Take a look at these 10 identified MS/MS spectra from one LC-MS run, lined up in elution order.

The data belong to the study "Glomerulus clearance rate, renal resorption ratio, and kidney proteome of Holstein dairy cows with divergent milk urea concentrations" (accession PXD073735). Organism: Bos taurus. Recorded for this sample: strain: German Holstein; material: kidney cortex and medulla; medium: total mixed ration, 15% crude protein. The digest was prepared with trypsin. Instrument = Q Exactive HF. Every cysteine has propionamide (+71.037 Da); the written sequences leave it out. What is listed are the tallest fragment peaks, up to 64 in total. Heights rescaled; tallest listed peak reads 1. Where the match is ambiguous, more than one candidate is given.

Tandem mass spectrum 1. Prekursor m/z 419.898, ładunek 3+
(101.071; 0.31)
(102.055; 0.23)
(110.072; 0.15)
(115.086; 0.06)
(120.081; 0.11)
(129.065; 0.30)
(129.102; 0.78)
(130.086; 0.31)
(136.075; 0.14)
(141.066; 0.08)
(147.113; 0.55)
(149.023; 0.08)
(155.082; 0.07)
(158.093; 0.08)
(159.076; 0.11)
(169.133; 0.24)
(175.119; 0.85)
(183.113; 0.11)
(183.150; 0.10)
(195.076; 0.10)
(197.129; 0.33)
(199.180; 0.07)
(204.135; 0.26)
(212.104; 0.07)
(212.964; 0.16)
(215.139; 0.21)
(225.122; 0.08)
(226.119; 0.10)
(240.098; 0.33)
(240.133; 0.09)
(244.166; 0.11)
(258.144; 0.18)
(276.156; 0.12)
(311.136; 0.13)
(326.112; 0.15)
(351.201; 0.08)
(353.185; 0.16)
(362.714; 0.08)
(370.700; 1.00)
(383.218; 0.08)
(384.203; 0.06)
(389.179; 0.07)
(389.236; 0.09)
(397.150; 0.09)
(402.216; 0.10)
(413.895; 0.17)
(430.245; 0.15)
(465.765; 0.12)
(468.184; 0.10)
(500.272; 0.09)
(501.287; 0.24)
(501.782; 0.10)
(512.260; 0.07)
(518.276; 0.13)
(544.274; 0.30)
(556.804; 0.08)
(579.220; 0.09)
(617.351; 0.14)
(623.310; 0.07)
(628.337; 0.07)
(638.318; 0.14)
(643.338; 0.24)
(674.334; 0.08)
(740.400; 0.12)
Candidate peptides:
- QQAANKVEIEK - 99%
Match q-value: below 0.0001 | Protein's organism: Bos taurus | Neutral mass: 1256.672 Da
What each peak is:
(101.071; 0.31) a1
(102.055; 0.23) immonium E
(110.072; 0.15) ?
(115.086; 0.06) ?
(120.081; 0.11) ?
(129.065; 0.30) ?
(129.102; 0.78) y1-18
(130.086; 0.31) y1-17
(136.075; 0.14) ?
(141.066; 0.08) ?
(147.113; 0.55) y1
(149.023; 0.08) ?
(155.082; 0.07) ?
(158.093; 0.08) ?
(159.076; 0.11) ?
(169.133; 0.24) ?
(175.119; 0.85) ?
(183.113; 0.11) ?
(183.150; 0.10) ?
(195.076; 0.10) ?
(197.129; 0.33) ?
(199.180; 0.07) ?
(204.135; 0.26) ?
(212.104; 0.07) ?
(212.964; 0.16) ?
(215.139; 0.21) ?
(225.122; 0.08) ?
(226.119; 0.10) ?
(240.098; 0.33) b2-17
(240.133; 0.09) ?
(244.166; 0.11) ?
(258.144; 0.18) y2-18
(276.156; 0.12) y2
(311.136; 0.13) b3-17
(326.112; 0.15) ?
(351.201; 0.08) ?
(353.185; 0.16) ?
(362.714; 0.08) ?
(370.700; 1.00) b7(2+)
(383.218; 0.08) ?
(384.203; 0.06) ?
(389.179; 0.07) ?
(389.236; 0.09) y3
(397.150; 0.09) ?
(402.216; 0.10) ?
(413.895; 0.17) p-18(3+)
(430.245; 0.15) y7(2+)
(465.765; 0.12) y8(2+)
(468.184; 0.10) ?
(500.272; 0.09) y4-18
(501.287; 0.24) y9(2+)
(501.782; 0.10) ?
(512.260; 0.07) ?
(518.276; 0.13) y4
(544.274; 0.30) ?
(556.804; 0.08) y10-17(2+)
(579.220; 0.09) ?
(617.351; 0.14) y5
(623.310; 0.07) ?
(628.337; 0.07) ?
(638.318; 0.14) ?
(643.338; 0.24) ?
(674.334; 0.08) ?
(740.400; 0.12) b7

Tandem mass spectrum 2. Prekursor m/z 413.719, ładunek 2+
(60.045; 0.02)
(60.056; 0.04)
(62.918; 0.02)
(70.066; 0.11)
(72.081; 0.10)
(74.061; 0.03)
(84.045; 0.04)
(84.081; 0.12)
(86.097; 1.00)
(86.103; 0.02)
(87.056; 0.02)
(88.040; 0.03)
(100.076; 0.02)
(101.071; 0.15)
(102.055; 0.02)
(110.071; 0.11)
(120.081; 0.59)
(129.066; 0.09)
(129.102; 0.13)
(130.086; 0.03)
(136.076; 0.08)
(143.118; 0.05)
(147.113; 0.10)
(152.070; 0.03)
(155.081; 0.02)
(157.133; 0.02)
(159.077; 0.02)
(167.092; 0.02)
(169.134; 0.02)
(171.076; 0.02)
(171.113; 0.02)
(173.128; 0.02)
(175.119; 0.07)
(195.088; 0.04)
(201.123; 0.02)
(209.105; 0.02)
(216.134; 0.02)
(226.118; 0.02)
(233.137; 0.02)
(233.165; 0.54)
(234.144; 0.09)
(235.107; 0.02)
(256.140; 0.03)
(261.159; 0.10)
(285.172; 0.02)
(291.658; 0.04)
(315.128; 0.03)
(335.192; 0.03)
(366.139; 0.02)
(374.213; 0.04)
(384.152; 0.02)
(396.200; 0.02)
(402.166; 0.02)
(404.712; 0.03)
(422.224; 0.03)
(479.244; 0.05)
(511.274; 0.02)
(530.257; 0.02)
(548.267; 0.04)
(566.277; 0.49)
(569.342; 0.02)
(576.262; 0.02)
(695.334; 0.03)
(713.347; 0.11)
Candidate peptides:
- LFSGSTSK - 99%
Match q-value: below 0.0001 | Neutral mass: 825.423 Da
What each peak is:
(60.045; 0.02) immonium S
(60.056; 0.04) ?
(62.918; 0.02) ?
(70.066; 0.11) ?
(72.081; 0.10) ?
(74.061; 0.03) immonium T
(84.045; 0.04) ?
(84.081; 0.12) immonium K-17
(86.097; 1.00) immonium L/I
(86.103; 0.02) ?
(87.056; 0.02) ?
(88.040; 0.03) ?
(100.076; 0.02) ?
(101.071; 0.15) ?
(102.055; 0.02) ?
(110.071; 0.11) ?
(120.081; 0.59) immonium F
(129.066; 0.09) ?
(129.102; 0.13) y1-18
(130.086; 0.03) y1-17
(136.076; 0.08) ?
(143.118; 0.05) ?
(147.113; 0.10) y1
(152.070; 0.03) ?
(155.081; 0.02) ?
(157.133; 0.02) ?
(159.077; 0.02) ?
(167.092; 0.02) ?
(169.134; 0.02) ?
(171.076; 0.02) ?
(171.113; 0.02) ?
(173.128; 0.02) ?
(175.119; 0.07) ?
(195.088; 0.04) ?
(201.123; 0.02) ?
(209.105; 0.02) ?
(216.134; 0.02) y2-18
(226.118; 0.02) ?
(233.137; 0.02) ?
(233.165; 0.54) a2
(234.144; 0.09) y2
(235.107; 0.02) internal FS
(256.140; 0.03) ?
(261.159; 0.10) b2
(285.172; 0.02) ?
(291.658; 0.04) ?
(315.128; 0.03) ?
(335.192; 0.03) y3
(366.139; 0.02) ?
(374.213; 0.04) ?
(384.152; 0.02) ?
(396.200; 0.02) ?
(402.166; 0.02) ?
(404.712; 0.03) p-18(2+)
(422.224; 0.03) y4
(479.244; 0.05) y5
(511.274; 0.02) ?
(530.257; 0.02) ?
(548.267; 0.04) y6-18
(566.277; 0.49) y6
(569.342; 0.02) ?
(576.262; 0.02) ?
(695.334; 0.03) y7-18
(713.347; 0.11) y7

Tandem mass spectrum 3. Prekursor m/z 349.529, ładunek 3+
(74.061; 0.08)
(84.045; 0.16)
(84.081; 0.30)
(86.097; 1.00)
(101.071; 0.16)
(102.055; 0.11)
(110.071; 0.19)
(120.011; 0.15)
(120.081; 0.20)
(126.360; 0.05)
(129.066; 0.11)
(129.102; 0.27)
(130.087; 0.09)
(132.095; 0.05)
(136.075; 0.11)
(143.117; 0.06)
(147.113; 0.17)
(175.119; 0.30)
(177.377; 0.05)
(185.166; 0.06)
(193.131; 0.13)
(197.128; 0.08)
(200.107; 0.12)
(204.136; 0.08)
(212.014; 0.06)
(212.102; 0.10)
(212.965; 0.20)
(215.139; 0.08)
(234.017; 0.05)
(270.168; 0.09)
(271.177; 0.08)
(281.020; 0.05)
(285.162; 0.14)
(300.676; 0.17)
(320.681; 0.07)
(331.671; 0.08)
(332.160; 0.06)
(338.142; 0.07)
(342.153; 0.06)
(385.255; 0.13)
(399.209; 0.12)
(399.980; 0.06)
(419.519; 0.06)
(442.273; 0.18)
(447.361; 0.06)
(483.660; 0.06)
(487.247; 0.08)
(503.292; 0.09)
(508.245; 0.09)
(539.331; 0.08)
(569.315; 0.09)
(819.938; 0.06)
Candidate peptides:
- AEHVAPGPLR - 95%
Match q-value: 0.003 | Protein's organism: Bos taurus | Neutral mass: 1045.565 Da
What each peak is:
(74.061; 0.08) ?
(84.045; 0.16) immonium E-18
(84.081; 0.30) ?
(86.097; 1.00) immonium L/I
(101.071; 0.16) ?
(102.055; 0.11) immonium E
(110.071; 0.19) immonium H
(120.011; 0.15) ?
(120.081; 0.20) ?
(126.360; 0.05) ?
(129.066; 0.11) ?
(129.102; 0.27) ?
(130.087; 0.09) ?
(132.095; 0.05) ?
(136.075; 0.11) ?
(143.117; 0.06) ?
(147.113; 0.17) ?
(175.119; 0.30) y1
(177.377; 0.05) ?
(185.166; 0.06) ?
(193.131; 0.13) y3(2+)
(197.128; 0.08) ?
(200.107; 0.12) ?
(204.136; 0.08) ?
(212.014; 0.06) ?
(212.102; 0.10) ?
(212.965; 0.20) ?
(215.139; 0.08) ?
(234.017; 0.05) ?
(270.168; 0.09) y5(2+)
(271.177; 0.08) y2-17
(281.020; 0.05) ?
(285.162; 0.14) ?
(300.676; 0.17) ?
(320.681; 0.07) ?
(331.671; 0.08) b7(2+)
(332.160; 0.06) ?
(338.142; 0.07) b3
(342.153; 0.06) ?
(385.255; 0.13) y3
(399.209; 0.12) ?
(399.980; 0.06) ?
(419.519; 0.06) ?
(442.273; 0.18) y4
(447.361; 0.06) ?
(483.660; 0.06) ?
(487.247; 0.08) ?
(503.292; 0.09) ?
(508.245; 0.09) b5
(539.331; 0.08) y5
(569.315; 0.09) ?
(819.938; 0.06) ?

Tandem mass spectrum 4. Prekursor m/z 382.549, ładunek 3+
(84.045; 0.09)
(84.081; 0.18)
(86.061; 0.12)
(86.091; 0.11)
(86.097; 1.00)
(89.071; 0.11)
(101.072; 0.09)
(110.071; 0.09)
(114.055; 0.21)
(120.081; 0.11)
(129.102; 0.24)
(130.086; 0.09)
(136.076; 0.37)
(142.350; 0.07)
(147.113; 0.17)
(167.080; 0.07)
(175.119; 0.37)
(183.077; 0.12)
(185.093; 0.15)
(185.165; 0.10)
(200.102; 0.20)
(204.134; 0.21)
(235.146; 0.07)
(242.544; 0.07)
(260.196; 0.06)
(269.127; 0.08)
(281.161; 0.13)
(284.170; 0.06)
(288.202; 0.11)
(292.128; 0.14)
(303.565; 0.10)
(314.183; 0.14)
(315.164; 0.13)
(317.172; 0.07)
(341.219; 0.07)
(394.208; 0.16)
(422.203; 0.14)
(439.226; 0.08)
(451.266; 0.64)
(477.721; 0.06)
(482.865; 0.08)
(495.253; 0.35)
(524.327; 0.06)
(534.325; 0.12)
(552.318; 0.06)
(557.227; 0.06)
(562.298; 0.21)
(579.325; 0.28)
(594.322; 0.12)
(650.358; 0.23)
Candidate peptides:
- GPNGLLVYQGK - 99%
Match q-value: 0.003 | Protein's organism: Bos taurus | Neutral mass: 1144.625 Da
What each peak is:
(84.045; 0.09) immonium Q-17
(84.081; 0.18) immonium K-17
(86.061; 0.12) ?
(86.091; 0.11) ?
(86.097; 1.00) immonium L/I
(89.071; 0.11) ?
(101.072; 0.09) immonium Q
(110.071; 0.09) ?
(114.055; 0.21) ?
(120.081; 0.11) ?
(129.102; 0.24) y1-18
(130.086; 0.09) y1-17
(136.076; 0.37) immonium Y
(142.350; 0.07) ?
(147.113; 0.17) y1
(167.080; 0.07) ?
(175.119; 0.37) ?
(183.077; 0.12) ?
(185.093; 0.15) ?
(185.165; 0.10) ?
(200.102; 0.20) ?
(204.134; 0.21) y2
(235.146; 0.07) ?
(242.544; 0.07) ?
(260.196; 0.06) ?
(269.127; 0.08) b3
(281.161; 0.13) ?
(284.170; 0.06) ?
(288.202; 0.11) ?
(292.128; 0.14) ?
(303.565; 0.10) ?
(314.183; 0.14) y3-18
(315.164; 0.13) y3-17
(317.172; 0.07) ?
(341.219; 0.07) ?
(394.208; 0.16) ?
(422.203; 0.14) b5-17
(439.226; 0.08) b5
(451.266; 0.64) ?
(477.721; 0.06) ?
(482.865; 0.08) ?
(495.253; 0.35) y4
(524.327; 0.06) ?
(534.325; 0.12) ?
(552.318; 0.06) b6
(557.227; 0.06) ?
(562.298; 0.21) ?
(579.325; 0.28) ?
(594.322; 0.12) y5
(650.358; 0.23) ?

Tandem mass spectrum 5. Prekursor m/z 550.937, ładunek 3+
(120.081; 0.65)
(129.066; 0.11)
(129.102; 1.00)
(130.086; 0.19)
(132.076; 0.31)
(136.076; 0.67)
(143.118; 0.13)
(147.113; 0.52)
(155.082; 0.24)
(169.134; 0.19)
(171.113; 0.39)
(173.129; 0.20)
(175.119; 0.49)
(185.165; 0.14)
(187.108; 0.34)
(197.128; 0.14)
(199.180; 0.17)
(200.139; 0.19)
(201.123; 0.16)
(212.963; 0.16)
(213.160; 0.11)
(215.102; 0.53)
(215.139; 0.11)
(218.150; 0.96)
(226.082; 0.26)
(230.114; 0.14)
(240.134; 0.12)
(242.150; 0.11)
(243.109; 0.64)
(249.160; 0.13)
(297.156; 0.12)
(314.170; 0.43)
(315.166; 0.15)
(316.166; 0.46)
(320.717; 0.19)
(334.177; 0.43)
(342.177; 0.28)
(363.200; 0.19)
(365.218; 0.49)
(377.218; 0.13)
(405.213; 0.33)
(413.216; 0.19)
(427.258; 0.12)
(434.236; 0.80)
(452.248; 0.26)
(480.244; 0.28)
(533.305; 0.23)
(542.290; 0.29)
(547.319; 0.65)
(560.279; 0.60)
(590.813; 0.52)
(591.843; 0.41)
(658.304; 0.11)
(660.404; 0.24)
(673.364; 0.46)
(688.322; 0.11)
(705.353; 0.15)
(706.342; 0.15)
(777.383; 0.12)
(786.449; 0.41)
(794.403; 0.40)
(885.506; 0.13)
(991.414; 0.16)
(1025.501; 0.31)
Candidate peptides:
- TQM[Oxidation]LDQEELLASTR - 90%
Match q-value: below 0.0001 | Protein's organism: Bos taurus | Neutral mass: 1649.789 Da
What each peak is:
(120.081; 0.65) ?
(129.066; 0.11) ?
(129.102; 1.00) ?
(130.086; 0.19) ?
(132.076; 0.31) ?
(136.076; 0.67) ?
(143.118; 0.13) ?
(147.113; 0.52) ?
(155.082; 0.24) ?
(169.134; 0.19) ?
(171.113; 0.39) ?
(173.129; 0.20) ?
(175.119; 0.49) y1
(185.165; 0.14) ?
(187.108; 0.34) ?
(197.128; 0.14) ?
(199.180; 0.17) ?
(200.139; 0.19) ?
(201.123; 0.16) ?
(212.963; 0.16) ?
(213.160; 0.11) ?
(215.102; 0.53) ?
(215.139; 0.11) ?
(218.150; 0.96) ?
(226.082; 0.26) ?
(230.114; 0.14) b2
(240.134; 0.12) ?
(242.150; 0.11) ?
(243.109; 0.64) ?
(249.160; 0.13) ?
(297.156; 0.12) ?
(314.170; 0.43) ?
(315.166; 0.15) ?
(316.166; 0.46) ?
(320.717; 0.19) ?
(334.177; 0.43) ?
(342.177; 0.28) ?
(363.200; 0.19) y3
(365.218; 0.49) ?
(377.218; 0.13) ?
(405.213; 0.33) ?
(413.216; 0.19) ?
(427.258; 0.12) ?
(434.236; 0.80) y4
(452.248; 0.26) ?
(480.244; 0.28) ?
(533.305; 0.23) ?
(542.290; 0.29) ?
(547.319; 0.65) y5
(560.279; 0.60) ?
(590.813; 0.52) ?
(591.843; 0.41) ?
(658.304; 0.11) ?
(660.404; 0.24) y6
(673.364; 0.46) ?
(688.322; 0.11) ?
(705.353; 0.15) ?
(706.342; 0.15) ?
(777.383; 0.12) ?
(786.449; 0.41) ?
(794.403; 0.40) ?
(885.506; 0.13) ?
(991.414; 0.16) b8
(1025.501; 0.31) ?

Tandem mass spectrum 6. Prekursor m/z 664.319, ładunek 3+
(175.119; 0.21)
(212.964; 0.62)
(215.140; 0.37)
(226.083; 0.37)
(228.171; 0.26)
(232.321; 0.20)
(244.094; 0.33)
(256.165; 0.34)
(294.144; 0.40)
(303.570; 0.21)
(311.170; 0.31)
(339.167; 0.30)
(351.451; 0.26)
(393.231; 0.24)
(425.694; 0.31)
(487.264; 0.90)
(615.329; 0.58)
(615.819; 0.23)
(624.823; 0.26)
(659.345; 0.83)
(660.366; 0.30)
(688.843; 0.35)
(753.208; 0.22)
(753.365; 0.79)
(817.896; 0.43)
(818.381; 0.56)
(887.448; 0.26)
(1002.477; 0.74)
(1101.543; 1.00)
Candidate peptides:
- ENLEEEATVM[Oxidation]KDVPGWK - 90%
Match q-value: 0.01 | Neutral mass: 1989.935 Da
What each peak is:
(175.119; 0.21) ?
(212.964; 0.62) ?
(215.140; 0.37) ?
(226.083; 0.37) b2-18
(228.171; 0.26) ?
(232.321; 0.20) ?
(244.094; 0.33) b2
(256.165; 0.34) ?
(294.144; 0.40) ?
(303.570; 0.21) ?
(311.170; 0.31) ?
(339.167; 0.30) b3-18
(351.451; 0.26) ?
(393.231; 0.24) ?
(425.694; 0.31) ?
(487.264; 0.90) y4
(615.329; 0.58) y11-18(2+)
(615.819; 0.23) y11-17(2+)
(624.823; 0.26) ?
(659.345; 0.83) ?
(660.366; 0.30) ?
(688.843; 0.35) y12(2+)
(753.208; 0.22) ?
(753.365; 0.79) y13(2+)
(817.896; 0.43) y14(2+)
(818.381; 0.56) ?
(887.448; 0.26) ?
(1002.477; 0.74) ?
(1101.543; 1.00) ?

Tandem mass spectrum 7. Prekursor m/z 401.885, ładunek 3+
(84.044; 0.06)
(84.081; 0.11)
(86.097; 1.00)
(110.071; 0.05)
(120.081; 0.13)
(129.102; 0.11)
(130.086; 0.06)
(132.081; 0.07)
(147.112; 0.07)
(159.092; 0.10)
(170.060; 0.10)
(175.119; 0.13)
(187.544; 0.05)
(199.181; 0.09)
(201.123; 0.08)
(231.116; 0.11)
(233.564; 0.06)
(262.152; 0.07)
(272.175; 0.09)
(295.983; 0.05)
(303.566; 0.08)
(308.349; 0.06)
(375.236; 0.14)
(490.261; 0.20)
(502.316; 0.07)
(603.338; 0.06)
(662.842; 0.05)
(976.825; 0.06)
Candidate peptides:
- VMVAEALDISR - 99%
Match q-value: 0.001 | Neutral mass: 1202.633 Da
What each peak is:
(84.044; 0.06) immonium E-18
(84.081; 0.11) ?
(86.097; 1.00) immonium L/I
(110.071; 0.05) ?
(120.081; 0.13) ?
(129.102; 0.11) ?
(130.086; 0.06) ?
(132.081; 0.07) ?
(147.112; 0.07) ?
(159.092; 0.10) ?
(170.060; 0.10) ?
(175.119; 0.13) y1
(187.544; 0.05) ?
(199.181; 0.09) ?
(201.123; 0.08) internal IS
(231.116; 0.11) b2
(233.564; 0.06) ?
(262.152; 0.07) y2
(272.175; 0.09) ?
(295.983; 0.05) ?
(303.566; 0.08) ?
(308.349; 0.06) ?
(375.236; 0.14) y3
(490.261; 0.20) y4
(502.316; 0.07) ?
(603.338; 0.06) y5
(662.842; 0.05) ?
(976.825; 0.06) ?

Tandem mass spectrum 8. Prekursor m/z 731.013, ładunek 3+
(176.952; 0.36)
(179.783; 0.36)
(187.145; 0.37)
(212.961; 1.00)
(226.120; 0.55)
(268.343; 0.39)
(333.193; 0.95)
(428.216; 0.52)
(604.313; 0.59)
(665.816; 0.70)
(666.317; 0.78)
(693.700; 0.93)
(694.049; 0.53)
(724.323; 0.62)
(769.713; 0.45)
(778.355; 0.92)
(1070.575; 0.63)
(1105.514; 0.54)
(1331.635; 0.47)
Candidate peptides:
- LNEASFQAPQGGNVCGVDWK - 90%
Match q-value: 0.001 | Protein's organism: Bos taurus | Neutral mass: 2190.017 Da
What each peak is:
(176.952; 0.36) ?
(179.783; 0.36) ?
(187.145; 0.37) ?
(212.961; 1.00) ?
(226.120; 0.55) ?
(268.343; 0.39) ?
(333.193; 0.95) y2
(428.216; 0.52) b4
(604.313; 0.59) y5
(665.816; 0.70) y12(2+)
(666.317; 0.78) y12(2+)+i
(693.700; 0.93) ?
(694.049; 0.53) ?
(724.323; 0.62) ?
(769.713; 0.45) ?
(778.355; 0.92) y6
(1070.575; 0.63) ?
(1105.514; 0.54) y10
(1331.635; 0.47) ?

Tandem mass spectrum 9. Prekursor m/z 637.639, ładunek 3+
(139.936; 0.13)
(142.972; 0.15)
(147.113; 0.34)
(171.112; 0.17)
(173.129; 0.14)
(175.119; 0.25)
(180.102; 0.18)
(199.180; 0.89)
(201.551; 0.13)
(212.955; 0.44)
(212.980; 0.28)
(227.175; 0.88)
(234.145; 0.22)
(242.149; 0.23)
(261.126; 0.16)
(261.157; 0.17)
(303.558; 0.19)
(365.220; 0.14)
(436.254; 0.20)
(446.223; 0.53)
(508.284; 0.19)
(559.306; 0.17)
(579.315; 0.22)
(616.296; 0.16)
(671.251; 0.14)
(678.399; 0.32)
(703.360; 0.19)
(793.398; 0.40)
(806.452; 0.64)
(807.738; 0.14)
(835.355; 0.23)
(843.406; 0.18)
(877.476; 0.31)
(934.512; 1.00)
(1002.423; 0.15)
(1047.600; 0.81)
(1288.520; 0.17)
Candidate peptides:
- IM[Oxidation]VGSTDDPSVFSLPDSK - 90%
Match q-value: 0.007 | Protein's organism: Bos taurus | Neutral mass: 1909.895 Da
What each peak is:
(139.936; 0.13) ?
(142.972; 0.15) ?
(147.113; 0.34) y1
(171.112; 0.17) ?
(173.129; 0.14) ?
(175.119; 0.25) ?
(180.102; 0.18) ?
(199.180; 0.89) ?
(201.551; 0.13) ?
(212.955; 0.44) ?
(212.980; 0.28) ?
(227.175; 0.88) ?
(234.145; 0.22) y2
(242.149; 0.23) ?
(261.126; 0.16) b2
(261.157; 0.17) ?
(303.558; 0.19) ?
(365.220; 0.14) ?
(436.254; 0.20) ?
(446.223; 0.53) y4
(508.284; 0.19) ?
(559.306; 0.17) y5
(579.315; 0.22) ?
(616.296; 0.16) ?
(671.251; 0.14) ?
(678.399; 0.32) ?
(703.360; 0.19) ?
(793.398; 0.40) y7
(806.452; 0.64) ?
(807.738; 0.14) ?
(835.355; 0.23) b8
(843.406; 0.18) ?
(877.476; 0.31) ?
(934.512; 1.00) ?
(1002.423; 0.15) ?
(1047.600; 0.81) ?
(1288.520; 0.17) ?
Likely co-fragmented peptide: LLLGAGAVAYGIR (2+), giving y1 at 175.119 | b2 at 227.175 | y4 at 508.284 | y8 at 806.452 | y10 at 934.512 | y11 at 1047.600

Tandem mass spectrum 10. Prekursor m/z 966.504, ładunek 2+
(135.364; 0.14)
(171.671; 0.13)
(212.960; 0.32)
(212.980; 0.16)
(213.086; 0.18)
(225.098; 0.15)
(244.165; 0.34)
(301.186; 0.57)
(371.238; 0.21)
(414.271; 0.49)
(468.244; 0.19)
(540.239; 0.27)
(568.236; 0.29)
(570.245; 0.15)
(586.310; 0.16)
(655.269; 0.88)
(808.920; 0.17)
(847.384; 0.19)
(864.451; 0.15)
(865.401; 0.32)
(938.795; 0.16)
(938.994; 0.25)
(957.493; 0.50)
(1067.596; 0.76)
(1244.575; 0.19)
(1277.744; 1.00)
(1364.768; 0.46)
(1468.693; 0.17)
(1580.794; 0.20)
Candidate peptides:
- SLDDHSPLPGITIGDIGPK - 90%
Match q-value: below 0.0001 | Protein's organism: Bos taurus | Neutral mass: 1930.993 Da
What each peak is:
(135.364; 0.14) ?
(171.671; 0.13) ?
(212.960; 0.32) ?
(212.980; 0.16) ?
(213.086; 0.18) ?
(225.098; 0.15) internal HS
(244.165; 0.34) y2
(301.186; 0.57) y3
(371.238; 0.21) ?
(414.271; 0.49) y4
(468.244; 0.19) ?
(540.239; 0.27) a5
(568.236; 0.29) b5
(570.245; 0.15) ?
(586.310; 0.16) y6
(655.269; 0.88) b6
(808.920; 0.17) y16(2+)
(847.384; 0.19) b8-18
(864.451; 0.15) ?
(865.401; 0.32) b8
(938.795; 0.16) ?
(938.994; 0.25) ?
(957.493; 0.50) p-18(2+)
(1067.596; 0.76) y11
(1244.575; 0.19) ?
(1277.744; 1.00) y13
(1364.768; 0.46) y14
(1468.693; 0.17) ?
(1580.794; 0.20) ?